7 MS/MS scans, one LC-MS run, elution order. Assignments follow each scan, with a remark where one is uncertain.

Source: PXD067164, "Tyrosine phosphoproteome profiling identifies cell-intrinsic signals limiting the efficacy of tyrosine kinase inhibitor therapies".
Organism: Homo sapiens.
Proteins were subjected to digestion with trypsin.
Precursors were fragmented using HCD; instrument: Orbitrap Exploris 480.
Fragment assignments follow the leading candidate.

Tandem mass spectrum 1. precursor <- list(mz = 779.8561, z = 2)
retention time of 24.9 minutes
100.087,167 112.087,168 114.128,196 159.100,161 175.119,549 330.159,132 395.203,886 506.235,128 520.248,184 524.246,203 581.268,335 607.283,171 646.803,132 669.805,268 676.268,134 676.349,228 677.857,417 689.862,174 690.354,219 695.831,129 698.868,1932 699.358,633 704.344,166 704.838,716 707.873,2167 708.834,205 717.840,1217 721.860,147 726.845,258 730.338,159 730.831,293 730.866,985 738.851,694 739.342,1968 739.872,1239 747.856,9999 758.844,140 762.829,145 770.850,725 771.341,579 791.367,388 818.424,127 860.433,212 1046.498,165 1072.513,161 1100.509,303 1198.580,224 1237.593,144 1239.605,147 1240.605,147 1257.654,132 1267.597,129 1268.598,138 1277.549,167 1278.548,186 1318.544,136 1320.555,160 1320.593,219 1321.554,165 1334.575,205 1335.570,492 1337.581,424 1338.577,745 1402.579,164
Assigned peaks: 747.856 is precursor-CH4SO++ | 730.866 is precursor-H3PO4++ | 395.203 is y3+ | 770.850 is precursor-H2O++ | 771.341 is precursor-NH3++ | 175.119 is y1+ | 791.367 is y7-CH4SO+ | 1100.509 is b6-CH4SO+ | 676.349 is a2+ | 1320.593 is b8-CH4SO+ | 524.246 is y4+ | 520.248 is a1+ | 607.283 is y5-CH4SO+ | 112.087 is immonium R-NH3 | 704.344 is b2+ | 506.235 is y8++
Candidate peptides:
  (tmtpro)-Y(ph)RPSM(ox)EGYR (prob. 90%)

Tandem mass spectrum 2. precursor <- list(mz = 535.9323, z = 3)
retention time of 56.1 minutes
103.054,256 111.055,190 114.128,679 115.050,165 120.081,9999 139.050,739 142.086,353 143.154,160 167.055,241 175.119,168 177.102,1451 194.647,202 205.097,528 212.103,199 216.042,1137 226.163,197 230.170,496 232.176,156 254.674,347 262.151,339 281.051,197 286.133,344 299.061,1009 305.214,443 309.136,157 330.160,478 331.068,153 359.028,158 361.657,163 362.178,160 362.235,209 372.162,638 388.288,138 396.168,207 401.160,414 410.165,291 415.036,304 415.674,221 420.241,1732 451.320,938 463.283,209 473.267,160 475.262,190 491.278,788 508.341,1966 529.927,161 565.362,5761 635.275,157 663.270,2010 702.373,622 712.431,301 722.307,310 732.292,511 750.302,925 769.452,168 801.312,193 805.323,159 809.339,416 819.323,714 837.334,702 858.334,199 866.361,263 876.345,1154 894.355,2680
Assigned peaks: 120.081 is immonium F | 565.362 is y3+ | 894.355 is b5+ | 663.270 is b2+ | 508.341 is y2+ | 420.241 is b1+ | 177.102 is int(GF-CO) | 876.345 is b5-H2O+ | 216.042 is immonium Y(ph) | 451.320 is y1+ | 750.302 is b3+ | 819.323 is b4-H2O+ | 837.334 is b4+ | 205.097 is int(GF) | 732.292 is b3-H2O+ | 305.214 is intact tag | 809.339 is a4+ | 254.674 is y2++ | 722.307 is a3+ | 712.431 is y4+ | 866.361 is a5+ | 226.163 is y1++ | 769.452 is y5+ | 115.050 is int(GG) | 529.927 is precursor-H2O+++ | 635.275 is a2+ | 331.068 is int(Y(ph)S)
Candidate peptides:
  (tmtpro)-DY(ph)SSGFGGK(tmtpro) (prob. 99%)

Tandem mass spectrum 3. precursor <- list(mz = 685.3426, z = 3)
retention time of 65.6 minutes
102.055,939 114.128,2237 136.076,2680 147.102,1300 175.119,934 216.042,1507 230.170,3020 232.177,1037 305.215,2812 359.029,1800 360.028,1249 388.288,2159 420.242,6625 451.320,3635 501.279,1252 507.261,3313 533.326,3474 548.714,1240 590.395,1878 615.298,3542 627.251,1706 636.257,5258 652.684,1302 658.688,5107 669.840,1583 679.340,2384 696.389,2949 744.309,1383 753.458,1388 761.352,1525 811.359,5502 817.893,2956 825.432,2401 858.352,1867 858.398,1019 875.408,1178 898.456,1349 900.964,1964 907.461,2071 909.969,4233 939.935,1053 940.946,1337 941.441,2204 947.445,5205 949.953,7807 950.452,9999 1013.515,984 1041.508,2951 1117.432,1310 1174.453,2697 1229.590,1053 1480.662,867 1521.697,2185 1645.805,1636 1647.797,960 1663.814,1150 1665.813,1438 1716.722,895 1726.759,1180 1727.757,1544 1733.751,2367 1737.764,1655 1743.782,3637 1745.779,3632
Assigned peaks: 420.242 is b1+ | 451.320 is y1+ | 615.298 is y6++ | 533.326 is b2+ | 507.261 is y4++ | 817.893 is y9++ | 1041.508 is b6+ | 696.389 is b3+ | 305.215 is intact tag | 136.076 is immonium Y | 825.432 is b4+ | 679.340 is precursor-H2O+++ | 1521.697 is y8+ | 590.395 is y2-NH3+ | 761.352 is y8++ | 216.042 is immonium Y(ph) | 753.458 is y3-NH3+ | 652.684 is precursor-H3PO4+++ | 1229.590 is y6+ | 1013.515 is y4+ | 102.055 is immonium E
Candidate peptides:
  (tmtpro)-DIYETDY(ph)YRK(tmtpro) (prob. 90%)
  (tmtpro)-DIYETDYY(ph)RK(tmtpro) (prob. 10%)

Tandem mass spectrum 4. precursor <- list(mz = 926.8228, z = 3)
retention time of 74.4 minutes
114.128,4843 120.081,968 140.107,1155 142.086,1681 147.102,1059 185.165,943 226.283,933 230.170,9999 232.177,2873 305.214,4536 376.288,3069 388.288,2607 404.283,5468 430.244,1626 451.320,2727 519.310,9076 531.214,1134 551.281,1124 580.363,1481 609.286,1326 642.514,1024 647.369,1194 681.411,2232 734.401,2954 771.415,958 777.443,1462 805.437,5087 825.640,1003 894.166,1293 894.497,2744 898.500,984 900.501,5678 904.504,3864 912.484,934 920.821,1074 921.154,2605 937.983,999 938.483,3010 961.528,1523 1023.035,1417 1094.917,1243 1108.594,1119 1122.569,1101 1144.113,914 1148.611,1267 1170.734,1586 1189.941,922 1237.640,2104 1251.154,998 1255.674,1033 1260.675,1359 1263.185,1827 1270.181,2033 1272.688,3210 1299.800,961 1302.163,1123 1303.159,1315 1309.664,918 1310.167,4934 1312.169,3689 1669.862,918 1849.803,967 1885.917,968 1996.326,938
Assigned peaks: 519.310 is b2+ | 404.283 is b1+ | 805.437 is b5+ | 305.214 is intact tag | 904.504 is b6+ | 376.288 is a1+ | 734.401 is b4+ | 894.497 is precursor-H3PO4+++ isotope | 451.320 is y1+ | 921.154 is precursor-NH3+++ | 681.411 is y3+ | 1237.640 is b9+ | 1170.734 is y5+ | 961.528 is b7+ | 580.363 is y2+ | 777.443 is a5+ | 1023.035 is y12++ | 894.166 is precursor-H3PO4+++ | 647.369 is b3+ | 1108.594 is b8+ | 920.821 is precursor-H2O+++ | 937.983 is y10++ | 120.081 is immonium F | 771.415 is y7++
Candidate peptides:
  (tmtpro)-VDQSAVGFEY(ph)QGK(tmtpro)TEK(tmtpro) (prob. 99%)

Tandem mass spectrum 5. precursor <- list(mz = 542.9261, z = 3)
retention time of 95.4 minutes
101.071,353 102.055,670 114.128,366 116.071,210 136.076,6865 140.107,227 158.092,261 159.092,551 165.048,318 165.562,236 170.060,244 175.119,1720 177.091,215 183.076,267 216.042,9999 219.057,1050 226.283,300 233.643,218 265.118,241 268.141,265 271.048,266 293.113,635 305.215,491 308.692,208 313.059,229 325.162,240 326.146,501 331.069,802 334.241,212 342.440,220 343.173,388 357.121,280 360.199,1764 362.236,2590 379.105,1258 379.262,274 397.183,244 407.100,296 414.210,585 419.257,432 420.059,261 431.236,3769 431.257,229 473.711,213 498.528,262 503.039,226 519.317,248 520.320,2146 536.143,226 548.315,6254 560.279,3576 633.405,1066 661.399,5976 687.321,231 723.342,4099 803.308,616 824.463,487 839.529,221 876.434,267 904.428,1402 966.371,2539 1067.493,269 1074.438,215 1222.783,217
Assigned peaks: 216.042 is immonium Y(ph) | 136.076 is immonium Y | 548.315 is b2+ | 661.399 is b3+ | 723.342 is y6+ | 431.236 is y4+ | 560.279 is y5+ | 362.236 is b1+ | 966.371 is y7+ | 520.320 is a2+ | 360.199 is y3+ | 175.119 is y1+ | 904.428 is b4+ | 379.105 is int(Y(ph)Y-CO) | 633.405 is a3+ | 102.055 is immonium E | 293.113 is int(YE) | 414.210 is y4-NH3+ | 159.092 is immonium W | 305.215 is intact tag | 343.173 is y3-NH3+ | 101.071 is immonium Q | 407.100 is int(Y(ph)Y) | 357.121 is int(LY(ph)) | 1067.493 is b5+ | 876.434 is a4+ | 158.092 is y1-NH3+ | 265.118 is int(YE-CO) | 536.143 is int(Y(ph)YE) | 334.241 is a1+
Candidate peptides:
  (tmtpro)-GWLY(ph)YEAGQR (prob. 85%)
  (tmtpro)-GWLYY(ph)EAGQR (prob. 15%)

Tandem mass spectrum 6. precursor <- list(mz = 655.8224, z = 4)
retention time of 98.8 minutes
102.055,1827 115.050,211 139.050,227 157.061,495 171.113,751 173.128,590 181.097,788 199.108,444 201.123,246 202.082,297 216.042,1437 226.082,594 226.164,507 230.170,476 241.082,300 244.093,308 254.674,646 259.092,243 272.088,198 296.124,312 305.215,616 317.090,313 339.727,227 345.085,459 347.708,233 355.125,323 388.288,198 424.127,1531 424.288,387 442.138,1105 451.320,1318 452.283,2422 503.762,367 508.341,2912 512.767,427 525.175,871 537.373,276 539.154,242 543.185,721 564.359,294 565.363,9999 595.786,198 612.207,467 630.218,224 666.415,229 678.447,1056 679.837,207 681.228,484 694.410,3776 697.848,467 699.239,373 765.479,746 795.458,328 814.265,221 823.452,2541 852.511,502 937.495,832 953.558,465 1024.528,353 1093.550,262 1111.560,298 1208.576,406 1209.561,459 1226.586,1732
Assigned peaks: 565.363 is b2+ | 694.410 is b3+ | 508.341 is y2+ | 823.452 is b4+ | 452.283 is b1+ | 102.055 is immonium E | 1226.586 is b8+ | 424.127 is int(PTY(ph)-H2O) | 216.042 is immonium Y(ph) | 451.320 is y1+ | 442.138 is int(PTY(ph)) | 678.447 is y4+ | 937.495 is b5+ | 181.097 is int(PT-H2O) | 171.113 is int(LG) | 765.479 is y5+ | 543.185 is int(PTY(ph)T) | 254.674 is y2++ | 305.215 is intact tag | 226.082 is int(EN-H2O) | 173.128 is int(SL-CO) | 226.164 is y1++ | 852.511 is y6+ | 697.848 is y10++ | 953.558 is y7+ | 345.085 is int(TY(ph)) | 1209.561 is b8-NH3+ | 199.108 is int(PT) | 1208.576 is b8-H2O+ | 424.288 is a1+ | 1024.528 is b6+ | 795.458 is a4+ | 317.090 is int(TY(ph)-CO) | 244.093 is int(EN) | 241.082 is int(EE-H2O) | 1111.560 is b7+ | 202.082 is int(NS) | 537.373 is a2+ | 1093.550 is b7-H2O+ | 201.123 is int(SL) | 259.092 is int(EE) | 666.415 is a3+ | 339.727 is y4++ | 630.218 is int(PTY(ph)TS) | 115.050 is int(GG)
Candidate peptides:
  (tmtpro)-FLEENSSDPTY(ph)TSSLGGK(tmtpro) (prob. 70%)
  (tmtpro)-FLEENSSDPT(ph)YTSSLGGK(tmtpro) (prob. 30%)

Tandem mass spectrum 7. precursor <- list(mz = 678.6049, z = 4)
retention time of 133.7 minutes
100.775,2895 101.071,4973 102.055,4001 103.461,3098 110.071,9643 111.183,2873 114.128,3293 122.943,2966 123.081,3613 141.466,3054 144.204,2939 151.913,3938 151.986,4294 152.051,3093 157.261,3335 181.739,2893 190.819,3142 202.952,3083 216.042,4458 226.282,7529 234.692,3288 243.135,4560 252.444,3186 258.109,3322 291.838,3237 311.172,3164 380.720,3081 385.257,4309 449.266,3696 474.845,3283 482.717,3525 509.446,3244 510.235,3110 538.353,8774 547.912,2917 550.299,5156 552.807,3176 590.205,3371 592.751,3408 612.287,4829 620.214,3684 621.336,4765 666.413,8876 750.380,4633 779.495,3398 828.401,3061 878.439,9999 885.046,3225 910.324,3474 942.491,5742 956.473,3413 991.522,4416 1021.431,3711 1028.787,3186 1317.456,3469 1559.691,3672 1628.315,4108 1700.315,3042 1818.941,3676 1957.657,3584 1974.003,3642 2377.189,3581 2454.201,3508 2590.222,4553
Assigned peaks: 878.439 is b5+ | 666.413 is y3+ | 538.353 is y2+ | 550.299 is b2+ | 101.071 is immonium Q | 621.336 is b3+ | 750.380 is b4+ | 216.042 is immonium Y(ph) | 991.522 is b6+ | 102.055 is immonium E | 779.495 is y4+
Candidate peptides:
  (tmtpro)-NMAEQIIQEIY(ph)SQIQSK(tmtpro) (prob. 90%)
  (tmtpro)-NMAEQIIQEIYS(ph)QIQSK(tmtpro) (prob. 10%)